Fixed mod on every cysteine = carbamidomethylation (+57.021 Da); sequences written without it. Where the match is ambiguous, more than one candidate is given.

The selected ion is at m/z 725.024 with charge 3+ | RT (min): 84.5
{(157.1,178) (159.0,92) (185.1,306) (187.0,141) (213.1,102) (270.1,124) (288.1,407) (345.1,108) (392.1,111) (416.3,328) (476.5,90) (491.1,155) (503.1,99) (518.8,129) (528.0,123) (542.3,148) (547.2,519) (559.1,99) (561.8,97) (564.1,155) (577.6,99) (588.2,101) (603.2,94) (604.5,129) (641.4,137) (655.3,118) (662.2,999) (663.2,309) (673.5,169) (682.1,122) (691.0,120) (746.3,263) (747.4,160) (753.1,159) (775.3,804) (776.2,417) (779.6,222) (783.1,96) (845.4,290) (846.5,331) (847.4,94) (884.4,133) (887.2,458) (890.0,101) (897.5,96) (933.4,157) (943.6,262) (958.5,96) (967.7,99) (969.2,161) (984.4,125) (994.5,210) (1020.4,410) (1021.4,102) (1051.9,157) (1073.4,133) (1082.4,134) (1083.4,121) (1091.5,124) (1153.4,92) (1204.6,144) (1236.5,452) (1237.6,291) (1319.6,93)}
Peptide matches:
1) ADTISQTHDIASSALDMALGR, secure
Mods: none | Chemical formula: C89H149N27O34S | Calculated monoisotopic mass: 2172.0481 Da | Source protein: Cyclic-di-AMP phosphodiesterase (HMPREF0389_01693, E8RK94) | Position in protein: 276-296 | Measured neutral mass: 2172.050 Da | Order not fixed by the main ion series: A1-D2, S5-Q6, T7-H8, L19-R21
What each peak is:
{(157.1,178)[y1-H2O] (159.0,92)[a2] (185.1,306)[none] (187.0,141)[b2] (213.1,102)[none] (270.1,124)[b3-H2O] (288.1,407)[b3] (345.1,108)[y3] (392.1,111)[none] (416.3,328)[y4] (476.5,90)[none] (491.1,155)[none] (503.1,99)[none] (518.8,129)[none] (528.0,123)[none] (542.3,148)[b10++] (547.2,519)[y5] (559.1,99)[none] (561.8,97)[none] (564.1,155)[none] (577.6,99)[none] (588.2,101)[a6] (603.2,94)[none] (604.5,129)[none] (641.4,137)[none] (655.3,118)[b13-H2O++] (662.2,999)[y6] (663.2,309)[y6 isotope] (673.5,169)[none] (682.1,122)[none] (691.0,120)[none] (746.3,263)[none] (747.4,160)[none] (753.1,159)[none] (775.3,804)[y7] (776.2,417)[y7 isotope] (779.6,222)[y15++] (783.1,96)[none] (845.4,290)[none] (846.5,331)[y8] (847.4,94)[y8 isotope] (884.4,133)[none] (887.2,458)[y17++] (890.0,101)[none] (897.5,96)[none] (933.4,157)[y9] (943.6,262)[y18++] (958.5,96)[none] (967.7,99)[none] (969.2,161)[b9] (984.4,125)[none] (994.5,210)[y19++] (1020.4,410)[y10] (1021.4,102)[y10 isotope] (1051.9,157)[none] (1073.4,133)[none] (1082.4,134)[b10] (1083.4,121)[none] (1091.5,124)[y11] (1153.4,92)[b11] (1204.6,144)[y12] (1236.5,452)[none] (1237.6,291)[none] (1319.6,93)[y13]}

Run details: The sample originates from Filifactor alocis. Sample conditions: material: cells; medium: fastidious anaerobe agar; time: 3 days; extract: tryptic digest (PreOmics iST). The peptides result from digestion with trypsin. MS2 spectra: HCD, acquired on Orbitrap Fusion. Fragment masses are of low resolution, good to about 0.5 m/z.